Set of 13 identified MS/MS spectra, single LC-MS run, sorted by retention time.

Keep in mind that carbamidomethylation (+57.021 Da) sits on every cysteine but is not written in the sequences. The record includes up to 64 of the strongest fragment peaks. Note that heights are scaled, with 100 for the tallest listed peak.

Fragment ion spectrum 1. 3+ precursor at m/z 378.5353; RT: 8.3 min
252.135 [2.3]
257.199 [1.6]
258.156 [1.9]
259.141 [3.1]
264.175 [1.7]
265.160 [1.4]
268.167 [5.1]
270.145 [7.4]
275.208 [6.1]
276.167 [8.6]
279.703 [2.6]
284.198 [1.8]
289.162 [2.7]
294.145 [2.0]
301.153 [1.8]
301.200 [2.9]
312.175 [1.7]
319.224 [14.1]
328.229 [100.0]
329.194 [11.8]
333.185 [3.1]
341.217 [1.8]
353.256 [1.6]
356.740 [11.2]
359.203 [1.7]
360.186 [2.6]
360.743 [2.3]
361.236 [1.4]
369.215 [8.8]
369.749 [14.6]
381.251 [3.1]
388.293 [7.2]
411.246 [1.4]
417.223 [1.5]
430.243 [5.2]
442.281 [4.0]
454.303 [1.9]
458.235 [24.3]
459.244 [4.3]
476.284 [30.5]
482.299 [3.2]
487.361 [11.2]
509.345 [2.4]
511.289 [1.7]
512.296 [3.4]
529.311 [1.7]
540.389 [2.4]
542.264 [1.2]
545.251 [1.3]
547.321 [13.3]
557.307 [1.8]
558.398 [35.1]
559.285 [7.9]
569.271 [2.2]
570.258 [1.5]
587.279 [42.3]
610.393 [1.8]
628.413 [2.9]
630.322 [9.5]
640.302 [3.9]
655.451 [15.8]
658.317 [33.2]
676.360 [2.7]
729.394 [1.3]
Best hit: RTAEEAVTTR (almost certain)
Peak identities: 258.156 b2, 259.141 y2-NH3, 265.160 y5-H2O++, 276.167 y2, 294.145 b5++, 301.200 a3, 329.194 b3, 359.203 y3-H2O, 360.186 y3-NH3, 430.243 a4, 458.235 b4, 476.284 y4, 529.311 y5-H2O, 547.321 y5, 559.285 a5, 569.271 b5-H2O, 570.258 b5-NH3, 587.279 b5, 630.322 a6, 640.302 b6-H2O, 658.317 b6, 676.360 y6
Probable co-eluting peptide: TPAVIKK [z=2] - 270.145 b3, 275.208 y2, 369.215 b4, 388.293 y3, 482.299 b5, 487.361 y4, 558.398 y5, 610.393 b6, 655.451 y6

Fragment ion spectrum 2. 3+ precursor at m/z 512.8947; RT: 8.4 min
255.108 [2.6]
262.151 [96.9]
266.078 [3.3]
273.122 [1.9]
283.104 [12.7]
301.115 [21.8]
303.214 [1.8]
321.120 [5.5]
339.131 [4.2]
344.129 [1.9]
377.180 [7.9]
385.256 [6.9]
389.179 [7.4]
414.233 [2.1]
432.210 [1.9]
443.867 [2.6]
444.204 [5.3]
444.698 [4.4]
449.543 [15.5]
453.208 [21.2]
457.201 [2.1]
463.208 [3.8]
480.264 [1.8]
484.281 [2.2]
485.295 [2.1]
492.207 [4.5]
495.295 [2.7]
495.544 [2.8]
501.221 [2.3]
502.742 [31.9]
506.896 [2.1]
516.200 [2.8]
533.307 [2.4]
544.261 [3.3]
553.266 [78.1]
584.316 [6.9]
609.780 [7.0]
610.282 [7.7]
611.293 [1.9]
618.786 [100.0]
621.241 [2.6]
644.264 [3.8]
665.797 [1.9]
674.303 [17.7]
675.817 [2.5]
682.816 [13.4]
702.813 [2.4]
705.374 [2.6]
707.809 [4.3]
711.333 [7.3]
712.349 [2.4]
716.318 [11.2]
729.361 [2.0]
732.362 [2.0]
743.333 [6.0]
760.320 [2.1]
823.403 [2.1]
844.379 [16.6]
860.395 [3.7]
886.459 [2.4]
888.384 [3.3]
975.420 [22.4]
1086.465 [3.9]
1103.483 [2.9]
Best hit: DGQMTVQREDDSR (almost certain)
Peak identities: 262.151 y2, 273.122 a3, 283.104 b3-H2O, 301.115 b3, 377.180 y3, 389.179 y6++, 444.204 y7-H2O++, 444.698 y7-NH3++, 453.208 y7++, 492.207 y4, 502.742 y8++, 506.896 p-H2O+++, 544.261 y9-H2O++, 553.266 y9++, 609.780 y10-H2O++, 610.282 y10-H2O++ iso1, 618.786 y10++, 674.303 y11-NH3++, 682.816 y11++, 702.813 y12-NH3++, 711.333 y12++, 888.384 y7-NH3

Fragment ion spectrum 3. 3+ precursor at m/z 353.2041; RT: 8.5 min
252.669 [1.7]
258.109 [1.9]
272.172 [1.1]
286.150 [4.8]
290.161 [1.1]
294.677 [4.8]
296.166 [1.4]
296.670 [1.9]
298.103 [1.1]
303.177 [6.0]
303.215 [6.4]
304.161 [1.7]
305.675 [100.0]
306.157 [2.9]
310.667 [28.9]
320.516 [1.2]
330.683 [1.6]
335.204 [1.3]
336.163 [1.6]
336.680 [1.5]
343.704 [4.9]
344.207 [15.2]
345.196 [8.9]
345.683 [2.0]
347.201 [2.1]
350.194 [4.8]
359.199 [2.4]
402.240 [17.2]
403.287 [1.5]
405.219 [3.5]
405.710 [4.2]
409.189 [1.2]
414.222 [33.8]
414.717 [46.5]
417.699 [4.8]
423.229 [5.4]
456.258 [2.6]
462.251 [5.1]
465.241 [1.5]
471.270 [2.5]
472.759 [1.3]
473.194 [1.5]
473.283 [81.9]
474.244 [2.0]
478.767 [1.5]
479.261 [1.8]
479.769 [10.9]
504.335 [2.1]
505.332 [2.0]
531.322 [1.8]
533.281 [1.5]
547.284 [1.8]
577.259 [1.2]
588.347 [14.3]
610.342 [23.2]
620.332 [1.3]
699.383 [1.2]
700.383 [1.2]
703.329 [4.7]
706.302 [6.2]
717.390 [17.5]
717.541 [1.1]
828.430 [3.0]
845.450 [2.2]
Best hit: VLQEGEVKR (almost certain)
Peak identities: 294.677 y5++, 303.215 y2, 347.201 p-H2O+++, 350.194 y6-H2O++, 359.199 y6++, 414.222 y7-H2O++, 414.717 y7-NH3++, 423.229 y7++, 479.769 y8++, 531.322 y4, 588.347 y5, 699.383 y6-H2O, 717.390 y6, 828.430 y7-NH3, 845.450 y7

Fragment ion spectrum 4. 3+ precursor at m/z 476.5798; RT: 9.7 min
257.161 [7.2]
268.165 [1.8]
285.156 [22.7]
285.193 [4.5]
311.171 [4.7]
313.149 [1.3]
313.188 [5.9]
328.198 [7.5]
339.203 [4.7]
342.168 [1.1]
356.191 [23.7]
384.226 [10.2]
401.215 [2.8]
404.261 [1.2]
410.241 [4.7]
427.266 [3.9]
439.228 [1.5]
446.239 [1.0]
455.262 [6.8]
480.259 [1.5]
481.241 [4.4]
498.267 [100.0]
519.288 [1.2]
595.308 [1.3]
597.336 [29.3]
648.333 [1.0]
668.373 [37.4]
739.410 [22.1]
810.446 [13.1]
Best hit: THSLINNEDTRK (highly likely)
Peak identities: 404.261 y3, 439.228 b4, 519.288 y4, 595.308 y10++, 648.333 y5
Probable co-eluting peptide: AAAAAVPPER [z=2] - 285.156 b4, 356.191 b5, 401.215 y3, 455.262 b6, 498.267 y4, 597.336 y5, 668.373 y6, 739.410 y7, 810.446 y8

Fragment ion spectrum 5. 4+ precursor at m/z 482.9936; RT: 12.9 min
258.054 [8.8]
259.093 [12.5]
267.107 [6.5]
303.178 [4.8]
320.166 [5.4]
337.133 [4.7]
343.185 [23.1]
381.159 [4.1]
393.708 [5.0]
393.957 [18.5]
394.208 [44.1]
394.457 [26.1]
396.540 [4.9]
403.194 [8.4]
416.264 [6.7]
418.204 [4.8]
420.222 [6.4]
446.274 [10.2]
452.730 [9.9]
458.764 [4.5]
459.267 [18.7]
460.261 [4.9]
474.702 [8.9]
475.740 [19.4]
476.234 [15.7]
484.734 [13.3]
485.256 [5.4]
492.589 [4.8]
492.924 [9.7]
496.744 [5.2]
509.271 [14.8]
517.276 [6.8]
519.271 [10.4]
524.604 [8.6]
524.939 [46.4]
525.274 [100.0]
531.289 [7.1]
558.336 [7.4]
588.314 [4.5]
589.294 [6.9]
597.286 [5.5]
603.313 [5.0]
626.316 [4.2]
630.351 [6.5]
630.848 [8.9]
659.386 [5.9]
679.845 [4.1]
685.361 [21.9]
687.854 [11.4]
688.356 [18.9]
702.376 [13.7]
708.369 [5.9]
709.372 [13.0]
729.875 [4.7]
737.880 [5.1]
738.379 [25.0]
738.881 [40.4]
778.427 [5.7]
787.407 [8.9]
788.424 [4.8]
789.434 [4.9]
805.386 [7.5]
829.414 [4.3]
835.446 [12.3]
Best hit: EEVPTDNLDKEKDIQR (highly likely)
Peak identities: 259.093 b2, 303.178 y2, 393.708 y13++++, 416.264 y3, 420.222 y10+++, 458.764 y7++, 524.604 y13+++, 531.289 y4, 659.386 y5, 737.880 y12++, 788.424 y6, 789.434 y6 iso1, 805.386 b14-NH3++

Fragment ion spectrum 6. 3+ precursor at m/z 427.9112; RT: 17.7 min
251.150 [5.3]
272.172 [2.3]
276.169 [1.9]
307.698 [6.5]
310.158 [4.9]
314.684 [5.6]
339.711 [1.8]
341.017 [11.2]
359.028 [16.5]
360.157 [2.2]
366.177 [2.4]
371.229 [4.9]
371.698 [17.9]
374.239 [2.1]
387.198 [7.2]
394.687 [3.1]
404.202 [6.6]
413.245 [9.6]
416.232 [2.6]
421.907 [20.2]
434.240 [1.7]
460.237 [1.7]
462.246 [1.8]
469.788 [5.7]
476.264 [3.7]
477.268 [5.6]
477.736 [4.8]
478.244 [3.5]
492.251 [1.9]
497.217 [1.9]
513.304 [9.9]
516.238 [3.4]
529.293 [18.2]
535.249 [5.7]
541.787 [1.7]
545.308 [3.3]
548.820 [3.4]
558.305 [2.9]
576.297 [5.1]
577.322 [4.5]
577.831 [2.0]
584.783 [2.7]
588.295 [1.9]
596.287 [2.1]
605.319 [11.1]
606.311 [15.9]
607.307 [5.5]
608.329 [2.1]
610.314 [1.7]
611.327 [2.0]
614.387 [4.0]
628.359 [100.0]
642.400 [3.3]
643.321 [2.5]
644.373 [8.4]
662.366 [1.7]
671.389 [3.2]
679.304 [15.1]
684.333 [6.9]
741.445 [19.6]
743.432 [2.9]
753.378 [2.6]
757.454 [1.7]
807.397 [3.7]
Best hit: QGASLFIHRPR (highly likely)
Peak identities: 272.172 y2, 339.711 y5++, 413.245 y6++, 421.907 p-H2O+++, 469.788 y7++, 513.304 y8++, 548.820 y9++

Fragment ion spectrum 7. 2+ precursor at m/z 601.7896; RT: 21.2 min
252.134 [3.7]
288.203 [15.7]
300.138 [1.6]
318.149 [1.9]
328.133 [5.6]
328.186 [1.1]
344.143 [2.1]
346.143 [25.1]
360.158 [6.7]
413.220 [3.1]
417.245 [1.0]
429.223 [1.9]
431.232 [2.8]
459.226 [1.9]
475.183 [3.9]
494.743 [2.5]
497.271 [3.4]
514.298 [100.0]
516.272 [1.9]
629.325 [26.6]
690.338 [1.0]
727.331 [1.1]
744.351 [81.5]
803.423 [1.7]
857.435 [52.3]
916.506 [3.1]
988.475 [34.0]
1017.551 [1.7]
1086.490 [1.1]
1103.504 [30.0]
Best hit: VDMLDDPELR (almost certain)
Peak identities: 288.203 y2, 318.149 a3, 328.133 b3-H2O, 344.143 LDD internal, 346.143 b3, 360.158 DML internal, 417.245 y3, 429.223 y7++, 431.232 a4, 459.226 b4, 475.183 DMLD internal, 494.743 y8++, 497.271 y4-NH3, 514.298 y4, 629.325 y5, 727.331 y6-NH3, 744.351 y6, 857.435 y7, 988.475 y8, 1103.504 y9

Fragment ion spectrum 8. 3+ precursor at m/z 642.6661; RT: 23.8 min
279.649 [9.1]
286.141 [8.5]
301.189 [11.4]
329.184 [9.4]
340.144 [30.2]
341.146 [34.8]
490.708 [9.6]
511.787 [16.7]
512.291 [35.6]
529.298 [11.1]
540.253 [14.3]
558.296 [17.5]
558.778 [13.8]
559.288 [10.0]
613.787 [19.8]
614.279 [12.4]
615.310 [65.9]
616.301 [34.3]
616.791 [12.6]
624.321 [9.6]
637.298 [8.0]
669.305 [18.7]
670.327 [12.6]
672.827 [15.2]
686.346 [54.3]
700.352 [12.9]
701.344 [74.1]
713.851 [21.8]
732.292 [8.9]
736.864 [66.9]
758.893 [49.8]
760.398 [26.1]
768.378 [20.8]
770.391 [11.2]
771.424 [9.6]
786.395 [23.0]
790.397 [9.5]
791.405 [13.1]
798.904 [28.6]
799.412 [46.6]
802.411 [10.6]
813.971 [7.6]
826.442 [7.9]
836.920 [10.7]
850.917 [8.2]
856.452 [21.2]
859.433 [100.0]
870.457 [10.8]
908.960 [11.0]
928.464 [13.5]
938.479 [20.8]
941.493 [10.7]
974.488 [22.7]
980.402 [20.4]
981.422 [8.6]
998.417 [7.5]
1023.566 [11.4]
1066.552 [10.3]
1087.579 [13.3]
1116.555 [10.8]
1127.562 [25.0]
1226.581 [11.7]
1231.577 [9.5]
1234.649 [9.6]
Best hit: LGETGELVAAEGLAGPDQAK (highly likely)
Peak identities: 279.649 y5++, 329.184 y3-NH3, 341.146 PDQ internal, 558.296 y5, 615.310 y6, 686.346 y7, 700.352 b7, 771.424 a8, 799.412 b8, 856.452 y9, 870.457 b9, 941.493 b10, 1127.562 b12

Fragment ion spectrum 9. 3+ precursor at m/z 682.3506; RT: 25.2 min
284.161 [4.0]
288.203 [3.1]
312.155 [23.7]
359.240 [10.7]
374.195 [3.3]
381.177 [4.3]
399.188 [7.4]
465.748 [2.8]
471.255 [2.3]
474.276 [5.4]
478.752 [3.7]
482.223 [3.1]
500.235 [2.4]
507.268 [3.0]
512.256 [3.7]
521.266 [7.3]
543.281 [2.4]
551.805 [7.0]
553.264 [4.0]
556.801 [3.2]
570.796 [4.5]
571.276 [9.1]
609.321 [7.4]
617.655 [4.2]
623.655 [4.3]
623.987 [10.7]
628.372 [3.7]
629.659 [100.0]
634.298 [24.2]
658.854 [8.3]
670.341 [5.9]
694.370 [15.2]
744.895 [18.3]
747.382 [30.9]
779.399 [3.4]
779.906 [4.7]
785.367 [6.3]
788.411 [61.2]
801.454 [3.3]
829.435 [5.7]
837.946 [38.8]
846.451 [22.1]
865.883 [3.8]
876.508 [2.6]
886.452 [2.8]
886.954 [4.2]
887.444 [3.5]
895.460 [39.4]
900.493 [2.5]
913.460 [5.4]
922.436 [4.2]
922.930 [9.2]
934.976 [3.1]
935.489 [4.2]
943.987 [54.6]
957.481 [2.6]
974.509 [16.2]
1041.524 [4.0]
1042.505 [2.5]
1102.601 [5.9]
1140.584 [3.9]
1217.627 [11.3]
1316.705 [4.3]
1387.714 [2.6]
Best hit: SAPDVSTAVDKQVLCDALR (almost certain)
Peak identities: 288.203 y2, 312.155 PDV internal, 359.240 y3, 374.195 y6++, 399.188 PDVS internal, 471.255 VDKQ internal, 478.752 y8-H2O++, 500.235 PDVST internal, 551.805 y9++, 571.276 PDVSTA internal, 609.321 y10++, 629.659 y17+++, 634.298 y5, 658.854 y11++, 694.370 y12++, 744.895 y13++, 747.382 y6, 779.399 y14-H2O++, 779.906 y14-NH3++, 788.411 y14++, 837.946 y15++, 846.451 y7, 886.452 y16-H2O++, 886.954 y16-NH3++, 895.460 y16++, 934.976 y17-H2O++, 943.987 y17++, 957.481 y8-NH3, 974.509 y8, 1102.601 y9, 1217.627 y10, 1316.705 y11

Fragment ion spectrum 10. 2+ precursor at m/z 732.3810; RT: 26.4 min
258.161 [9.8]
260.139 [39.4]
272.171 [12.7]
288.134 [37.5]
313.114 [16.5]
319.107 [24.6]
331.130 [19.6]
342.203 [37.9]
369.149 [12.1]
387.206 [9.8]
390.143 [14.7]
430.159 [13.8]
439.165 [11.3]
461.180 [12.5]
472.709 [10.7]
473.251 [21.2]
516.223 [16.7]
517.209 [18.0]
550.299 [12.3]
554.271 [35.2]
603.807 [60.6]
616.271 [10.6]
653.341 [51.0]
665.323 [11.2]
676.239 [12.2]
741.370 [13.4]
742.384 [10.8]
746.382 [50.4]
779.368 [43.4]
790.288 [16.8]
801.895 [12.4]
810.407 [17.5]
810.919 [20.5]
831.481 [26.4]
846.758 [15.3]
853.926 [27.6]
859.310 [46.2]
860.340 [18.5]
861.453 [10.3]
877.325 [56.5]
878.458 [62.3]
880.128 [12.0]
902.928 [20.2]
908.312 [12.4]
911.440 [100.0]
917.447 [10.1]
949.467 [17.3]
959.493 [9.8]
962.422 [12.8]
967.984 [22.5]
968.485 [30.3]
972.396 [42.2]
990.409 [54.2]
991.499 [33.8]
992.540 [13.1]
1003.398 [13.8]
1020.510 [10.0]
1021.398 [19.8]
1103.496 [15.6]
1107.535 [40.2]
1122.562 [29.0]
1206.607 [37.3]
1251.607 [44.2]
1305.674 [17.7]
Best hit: IVEMLVNDFQQK (highly likely)
Peak identities: 342.203 b3, 550.299 y4, 665.323 y5, 779.368 y6, 1122.562 y9, 1251.607 y10

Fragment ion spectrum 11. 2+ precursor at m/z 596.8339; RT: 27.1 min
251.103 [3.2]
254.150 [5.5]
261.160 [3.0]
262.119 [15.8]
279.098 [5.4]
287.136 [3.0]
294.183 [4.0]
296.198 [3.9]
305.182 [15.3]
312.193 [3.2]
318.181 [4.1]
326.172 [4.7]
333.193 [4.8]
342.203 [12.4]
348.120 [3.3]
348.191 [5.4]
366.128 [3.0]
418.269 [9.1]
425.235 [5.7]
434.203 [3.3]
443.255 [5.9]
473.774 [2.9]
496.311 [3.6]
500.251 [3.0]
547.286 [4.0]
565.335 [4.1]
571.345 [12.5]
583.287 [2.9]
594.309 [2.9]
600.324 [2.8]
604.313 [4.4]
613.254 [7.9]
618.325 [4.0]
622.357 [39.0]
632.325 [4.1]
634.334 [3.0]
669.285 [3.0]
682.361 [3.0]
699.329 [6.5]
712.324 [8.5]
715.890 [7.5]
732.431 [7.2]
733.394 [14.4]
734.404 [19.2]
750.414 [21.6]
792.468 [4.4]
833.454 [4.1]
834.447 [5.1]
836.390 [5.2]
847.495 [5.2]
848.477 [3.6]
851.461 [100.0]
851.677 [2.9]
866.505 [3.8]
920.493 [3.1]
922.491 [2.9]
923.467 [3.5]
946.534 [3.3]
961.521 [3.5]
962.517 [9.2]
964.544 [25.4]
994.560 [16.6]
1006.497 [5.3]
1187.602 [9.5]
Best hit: DLITQGFLASK (almost certain)
Peak identities: 261.160 FL internal, 287.136 TQG internal, 305.182 y3, 318.181 GFL internal, 342.203 b3, 418.269 y4, 434.203 TQGF internal, 443.255 b4, 473.774 y9-H2O++, 565.335 y5, 622.357 y6, 733.394 y7-NH3, 750.414 y7, 833.454 y8-H2O, 851.461 y8, 946.534 y9-H2O, 964.544 y9
Probable co-eluting peptide: GFGVPTLIAVHPENDPK [z=3] - 262.119 b3, 699.329 y6, 836.390 y7, 1006.497 y9

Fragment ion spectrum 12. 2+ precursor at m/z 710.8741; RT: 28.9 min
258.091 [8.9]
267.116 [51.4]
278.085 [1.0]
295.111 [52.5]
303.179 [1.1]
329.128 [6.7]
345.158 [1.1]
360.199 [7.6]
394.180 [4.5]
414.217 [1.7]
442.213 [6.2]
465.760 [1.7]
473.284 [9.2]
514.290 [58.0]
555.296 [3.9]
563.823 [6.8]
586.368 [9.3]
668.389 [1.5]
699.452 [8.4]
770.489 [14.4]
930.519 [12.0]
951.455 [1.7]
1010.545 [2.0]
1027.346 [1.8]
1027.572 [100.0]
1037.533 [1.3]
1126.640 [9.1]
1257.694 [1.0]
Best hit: YMVPCALIIGQR (almost certain)
Peak identities: 258.091 PC internal, 267.116 a2, 295.111 b2, 303.179 y2, 329.128 PCA internal, 345.158 CAL internal, 360.199 y3, 394.180 b3, 442.213 PCAL internal, 465.760 y8++, 473.284 y4, 514.290 y9++, 555.296 PCALI internal, 563.823 y10++, 586.368 y5, 699.452 y6, 770.489 y7, 930.519 y8, 1010.545 y9-NH3, 1027.572 y9, 1126.640 y10

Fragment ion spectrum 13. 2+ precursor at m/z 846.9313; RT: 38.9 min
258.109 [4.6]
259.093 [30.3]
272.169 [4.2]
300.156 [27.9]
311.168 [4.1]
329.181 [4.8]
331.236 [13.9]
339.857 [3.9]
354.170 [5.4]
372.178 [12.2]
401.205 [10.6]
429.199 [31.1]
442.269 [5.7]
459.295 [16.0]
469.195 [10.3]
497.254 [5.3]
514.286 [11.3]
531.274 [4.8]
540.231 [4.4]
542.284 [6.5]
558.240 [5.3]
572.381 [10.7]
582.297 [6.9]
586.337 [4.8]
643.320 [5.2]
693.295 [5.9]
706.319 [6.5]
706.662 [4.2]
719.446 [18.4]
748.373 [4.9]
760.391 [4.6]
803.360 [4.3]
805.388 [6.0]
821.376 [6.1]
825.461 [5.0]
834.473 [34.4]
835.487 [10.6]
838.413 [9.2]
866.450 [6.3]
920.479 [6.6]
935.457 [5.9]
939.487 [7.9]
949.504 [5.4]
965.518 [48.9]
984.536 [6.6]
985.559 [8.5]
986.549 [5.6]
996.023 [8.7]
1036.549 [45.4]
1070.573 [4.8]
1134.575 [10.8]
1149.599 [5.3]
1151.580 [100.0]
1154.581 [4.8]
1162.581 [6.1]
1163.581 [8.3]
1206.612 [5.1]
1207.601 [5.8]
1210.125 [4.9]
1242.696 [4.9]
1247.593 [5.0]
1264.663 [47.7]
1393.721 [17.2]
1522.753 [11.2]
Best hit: GLEELDAMDFLQLAK (almost certain)
Peak identities: 259.093 EE internal, 300.156 b3, 331.236 y3, 354.170 LEE-H2O internal, 372.178 LEE internal, 401.205 a4, 429.199 b4, 442.269 y4-NH3, 459.295 y4, 514.286 a5, 542.284 b5, 572.381 y5, 719.446 y6, 834.473 y7, 838.413 p-NH3++, 965.518 y8, 1036.549 y9, 1151.580 y10, 1264.663 y11, 1393.721 y12, 1522.753 y13

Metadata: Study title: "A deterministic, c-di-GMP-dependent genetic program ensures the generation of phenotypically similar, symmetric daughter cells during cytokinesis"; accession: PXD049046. Taxonomy: Myxococcus xanthus. Recorded for this sample: material: cells; treatment: biotin 100 µM and cephalexin 35 µg/ml; time: 4 h; medium: 1% CTT liquid medium; extract: streptavidin enrichment of biotinylated proteins, on-bead tryptic digest. Digestion: trypsin. Tandem mass spectra were obtained on Orbitrap Exploris 480 by means of HCD fragmentation.